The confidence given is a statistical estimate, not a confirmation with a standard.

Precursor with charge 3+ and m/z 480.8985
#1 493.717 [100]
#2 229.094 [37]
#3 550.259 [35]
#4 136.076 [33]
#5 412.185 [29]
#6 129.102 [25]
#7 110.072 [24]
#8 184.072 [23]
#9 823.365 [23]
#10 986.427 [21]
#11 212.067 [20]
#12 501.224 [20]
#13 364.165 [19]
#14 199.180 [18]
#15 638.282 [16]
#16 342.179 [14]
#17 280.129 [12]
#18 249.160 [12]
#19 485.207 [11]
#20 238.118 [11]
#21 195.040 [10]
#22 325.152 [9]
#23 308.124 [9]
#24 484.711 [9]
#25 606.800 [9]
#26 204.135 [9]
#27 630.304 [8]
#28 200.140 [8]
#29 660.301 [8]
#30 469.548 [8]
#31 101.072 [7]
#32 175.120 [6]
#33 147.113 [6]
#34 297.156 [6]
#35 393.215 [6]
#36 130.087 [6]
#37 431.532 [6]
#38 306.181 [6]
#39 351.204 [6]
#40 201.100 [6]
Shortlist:
#1 NNLIYGQHHC[+57.0215]GK (99%)
Theoretical neutral mass: 1439.6728 Da; Error: +0.6 ppm; Share of listed intensity explained: 73%; Order not fixed by the main ion series: G6-Q7
Peak identities: 493.72 [y8++] | 229.09 [b2] | 550.26 [y9++] | 136.08 [immonium Y] | 412.19 [y7++] | 129.10 [y1-H2O] | 110.07 [immonium H] | 823.37 [y7] | 986.43 [y8] | 212.07 [b2-NH3] | 501.22 [y4] | 364.17 [y3] | 638.28 [y5] | 342.18 [b3] | 485.21 [y8-NH3++] | 325.15 [b3-NH3] | 606.80 [y10++] | 204.14 [y2] | 101.07 [immonium Q] | 147.11 [y1] | 130.09 [y1-NH3] | 201.10 [a2]

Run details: The sample analysed here came from Nicotiana tabacum. The mass spectrometer used for acquisition was Q Exactive.